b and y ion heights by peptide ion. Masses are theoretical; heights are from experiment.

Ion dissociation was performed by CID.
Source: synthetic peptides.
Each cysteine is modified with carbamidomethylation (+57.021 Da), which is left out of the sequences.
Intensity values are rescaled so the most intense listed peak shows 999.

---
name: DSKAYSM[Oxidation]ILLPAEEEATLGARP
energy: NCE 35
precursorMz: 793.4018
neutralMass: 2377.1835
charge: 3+
mz_values: [257.161,272.172,283.134,326.650,331.161,343.203,343.209,400.168,400.230,402.198,456.710,472.246,513.252,513.314,565.262,569.794,572.286,614.362,618.321,620.812,652.294,653.839,677.354,685.399,718.361,799.329,814.442,847.403,882.922,907.472,912.413,933.445,943.484,989.988,1018.498,1024.522,1025.497,1054.017,1072.527,1132.067,1132.086,1138.581,1143.564,1235.634,1240.617,1306.671,1353.701,1466.785]
intensity_values: [3,17,5,7,4,20,20,42,42,2,17,9,46,46,19,105,6,46,13,51,6,17,22,15,23,3,11,30,69,3,16,90,9,198,55,2,28,150,4,999,999,90,5,1,17,6,4,1]
annotation: ["y5²⁺","y2","b5²⁺","b6²⁺","b3","y7²⁺","y3","b7²⁺","y4","b4","b8²⁺","y9²⁺","b9²⁺","y5","b5","b10²⁺","y11²⁺","y6","b11²⁺","y12²⁺","b6","b12²⁺","y13²⁺","y7","b13²⁺","b7","y8","b15²⁺","b16²⁺","y17²⁺","b8","b17²⁺","y9","b18²⁺","b19²⁺","y19²⁺","b9","b20²⁺","y10","b21²⁺","y21²⁺","b10","y11","b11","y12","b12","y13","y14"]

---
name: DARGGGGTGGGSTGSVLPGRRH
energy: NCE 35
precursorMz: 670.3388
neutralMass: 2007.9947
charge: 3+
mz_values: [229.111,234.643,263.154,311.680,312.178,343.172,365.167,368.222,393.678,400.194,417.756,422.189,457.215,461.272,468.279,489.783,516.229,540.307,571.258,583.823,588.255,622.353,637.790,640.845,694.332,719.879,729.327,735.437,748.390,776.901,786.349,833.922,834.506,843.370,849.419,911.973,921.538,927.470,930.402,978.559,1031.450,1079.607,1088.472,1175.504,1274.572,1387.656,1541.730,1697.831]
intensity_values: [5,44,7,112,112,204,3,23,10,28,24,2,24,40,187,78,11,19,92,60,190,100,160,126,70,89,73,77,67,42,58,999,999,111,276,23,6,324,51,25,31,6,44,30,66,90,6,7]
annotation: ["b5²⁺","y3²⁺","y4²⁺","y5²⁺","y2","b3","b9²⁺","y6²⁺","b10²⁺","b4","y7²⁺","b11²⁺","b5","y8²⁺","y3","y9²⁺","b13²⁺","y10²⁺","b7","y11²⁺","b15²⁺","y5","b16²⁺","y13²⁺","b17²⁺","y15²⁺","b9","y6","y16²⁺","y17²⁺","b10","y19²⁺","y7","b11","b20²⁺","y20²⁺","y8","b21²⁺","b12","y9","b13","y10","b14","b15","b16","b17","b19","b20"]

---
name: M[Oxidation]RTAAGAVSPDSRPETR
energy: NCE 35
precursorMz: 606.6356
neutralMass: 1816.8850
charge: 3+
mz_values: [175.119,251.635,276.167,302.647,304.144,329.685,338.166,373.201,387.700,405.191,405.209,430.715,431.216,476.229,479.241,479.742,502.262,522.757,547.266,572.291,580.772,636.321,658.822,671.839,675.324,707.349,707.358,745.395,757.882,771.870,774.393,822.394,835.932,860.422,861.425,957.475,958.477,1044.507,1073.504,1160.536]
intensity_values: [9,9,410,4,7,14,13,999,10,8,8,4,14,5,32,32,120,24,7,30,4,40,48,29,51,69,69,9,170,942,43,34,5,6,29,5,5,3,314,4]
annotation: ["y1","y4²⁺","y2","b6²⁺","b2","y5²⁺","b7²⁺","y6²⁺","b8²⁺","b3","y3","y7²⁺","b9²⁺","b4","y8²⁺","b10²⁺","y4","y9²⁺","b5","y10²⁺","b12²⁺","y12²⁺","b13²⁺","y13²⁺","b7","b14²⁺","y14²⁺","y6","y15²⁺","b15²⁺","b8","b16²⁺","y16²⁺","y7","b9","y8","b10","y9","b11","b12"]

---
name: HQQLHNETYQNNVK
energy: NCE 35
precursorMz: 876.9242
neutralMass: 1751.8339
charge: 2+
mz_values: [266.125,360.224,394.183,444.210,474.267,494.733,507.267,576.265,602.326,623.794,640.294,644.326,680.336,697.316,744.365,754.337,758.369,765.389,803.871,808.395,866.437,887.412,988.460,995.479,1109.522,1151.523,1246.581,1279.581,1359.665,1393.624,1487.724,1507.667,1615.782]
intensity_values: [116,56,131,29,113,5,281,23,117,37,62,323,30,88,33,637,203,228,999,271,263,152,125,201,491,244,606,213,346,104,386,50,13]
annotation: ["b2","y3","b3","b7²⁺","y4","b8²⁺","b4","b9²⁺","y5","y10²⁺","b10²⁺","b5","y11²⁺","b11²⁺","y12²⁺","b12²⁺","b6","y6","b13²⁺","y13²⁺","y7","b7","b8","y8","y9","b9","y10","b10","y11","b11","y12","b12","y13"]

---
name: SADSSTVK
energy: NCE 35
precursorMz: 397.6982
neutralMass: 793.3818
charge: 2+
mz_values: [147.113,159.076,246.181,261.150,274.103,347.229,354.182,361.135,434.261,448.167,521.293,549.215,636.320,648.284,707.357]
intensity_values: [24,280,29,8,72,10,68,23,30,7,120,4,999,18,30]
annotation: ["y1","b2","y2","y5²⁺","b3","y3","y7²⁺","b4","y4","b5","y5","b6","y6","b7","y7"]

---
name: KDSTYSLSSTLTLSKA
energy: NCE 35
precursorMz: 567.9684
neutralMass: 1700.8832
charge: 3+
mz_values: [166.084,218.150,244.129,260.160,298.140,305.182,316.703,331.161,341.656,367.226,398.198,410.742,418.266,432.209,441.714,454.258,485.230,510.800,519.314,535.754,554.316,592.296,595.272,632.398,642.820,682.304,686.372,699.362,729.888,733.445,742.878,787.401,795.388,806.925,820.477,882.420,907.509,969.452,1020.594,1070.500,1183.584,1270.689,1284.632,1371.737,1397.716,1484.748]
intensity_values: [1,27,3,3,6,41,17,9,10,14,83,17,118,29,89,37,45,37,144,114,69,94,18,88,109,32,37,149,15,127,256,17,91,999,23,30,35,9,3,12,2,1,1,1,1,3]
annotation: ["b3²⁺","y2","b2","y5²⁺","b5²⁺","y3","y6²⁺","b3","b6²⁺","y7²⁺","b7²⁺","y8²⁺","y4","b4","b8²⁺","y9²⁺","b9²⁺","y10²⁺","y5","b10²⁺","y11²⁺","b11²⁺","b5","y6","b12²⁺","b6","y13²⁺","b13²⁺","y14²⁺","y7","b14²⁺","y15²⁺","b7","b15²⁺","y8","b8","y9","b9","y10","b10","b11","y12","b12","y13","b13","b14"]

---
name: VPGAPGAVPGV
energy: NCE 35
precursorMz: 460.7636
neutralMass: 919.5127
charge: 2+
mz_values: [175.108,197.128,254.150,272.160,325.187,371.229,422.240,442.266,479.261,499.287,550.298,596.340,649.367,667.377,724.399,746.420,803.441,821.452]
intensity_values: [5,2,6,731,17,20,4,50,1,1,20,22,999,1,1,2,29,2]
annotation: ["y2","b2","b3","y3","b4","y4","b5","y5","b6","y6","b7","y7","b8","y8","y9","b9","b10","y10"]